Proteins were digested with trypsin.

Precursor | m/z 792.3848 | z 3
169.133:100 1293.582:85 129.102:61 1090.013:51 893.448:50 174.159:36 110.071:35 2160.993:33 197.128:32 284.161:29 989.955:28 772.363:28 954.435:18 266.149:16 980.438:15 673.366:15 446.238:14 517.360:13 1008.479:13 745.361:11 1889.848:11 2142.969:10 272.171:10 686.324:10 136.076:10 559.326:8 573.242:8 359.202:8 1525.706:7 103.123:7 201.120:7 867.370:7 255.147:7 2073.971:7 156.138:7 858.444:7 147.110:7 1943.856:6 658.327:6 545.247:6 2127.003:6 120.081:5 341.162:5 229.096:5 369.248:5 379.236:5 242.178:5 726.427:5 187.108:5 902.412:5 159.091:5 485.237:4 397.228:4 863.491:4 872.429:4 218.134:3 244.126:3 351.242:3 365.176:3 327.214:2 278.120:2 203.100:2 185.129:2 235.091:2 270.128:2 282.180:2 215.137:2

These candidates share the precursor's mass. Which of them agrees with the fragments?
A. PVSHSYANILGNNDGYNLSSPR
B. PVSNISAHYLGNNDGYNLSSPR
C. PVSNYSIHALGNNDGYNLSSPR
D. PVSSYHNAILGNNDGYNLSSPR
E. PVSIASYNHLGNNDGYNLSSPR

(E)

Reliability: 98%
Annotated peaks: 272.171: y2 | 359.202: y3 | 446.238: y4 | 559.326: y5 | 673.366: y6 | 893.448: y8 | 1008.479: y9 | 1293.582: y12 | 772.363: y14 2+ | 954.435: y17 2+ | 989.955: y18 2+ | 1090.013: y20 2+ | 197.128: b2 | 284.161: b3 | 485.237: b9 2+ | 255.147: y2-NH3 | 1525.706: y14-H2O | 902.412: y16-NH3 2+ | 1889.848: y17-H2O | 2073.971: y19-H2O | 2160.993: y20-H2O | 266.149: b3-H2O | 379.236: b4-H2O | 169.133: a2 | 185.129: IA internal | 187.108: VS internal | 110.071: immonium H | 136.076: immonium Y